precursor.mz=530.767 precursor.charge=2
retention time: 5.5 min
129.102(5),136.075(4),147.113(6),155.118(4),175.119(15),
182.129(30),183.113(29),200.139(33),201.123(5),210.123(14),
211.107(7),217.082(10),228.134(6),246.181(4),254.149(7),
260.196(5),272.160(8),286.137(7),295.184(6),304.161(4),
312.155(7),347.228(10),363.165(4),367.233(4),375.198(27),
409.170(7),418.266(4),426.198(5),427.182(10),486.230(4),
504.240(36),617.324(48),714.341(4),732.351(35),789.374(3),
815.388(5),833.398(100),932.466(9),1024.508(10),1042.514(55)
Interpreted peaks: y1 +R at 175.119 | y2 +E at 304.161 | y3 +A at 375.198 | y4 +E at 504.240 | y5 +L at 617.324 | y6 +D at 732.351 | y7 +T at 833.398 | y8 +V at 932.466 | b2 +QV at 228.134 | y4-H2O at 486.230 | y6-H2O at 714.341 | y7-H2O at 815.388 | b2-H2O at 210.123 | b2-NH3 at 211.107 | b3-NH3 at 312.155 | b4-H2O at 426.198 | b4-NH3 at 427.182 | a2 at 200.139 | VT-H2O internal at 183.113 | VT internal at 201.123 | TD internal at 217.082
Candidate peptides: {"QVTDLEAER": "99%"}
Modified residues: none
Molecular formula: C43H73N13O18
Calculated monoisotopic mass: 1059.5197 Da
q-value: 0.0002
Neutral mass: 1059.519 Da
Order taken from the database: none

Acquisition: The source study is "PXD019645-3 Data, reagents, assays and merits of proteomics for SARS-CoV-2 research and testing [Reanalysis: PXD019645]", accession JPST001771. Experimental condition: material: cells. Proteins were subjected to digestion with trypsin. The instrument used was Orbitrap Fusion Lumos.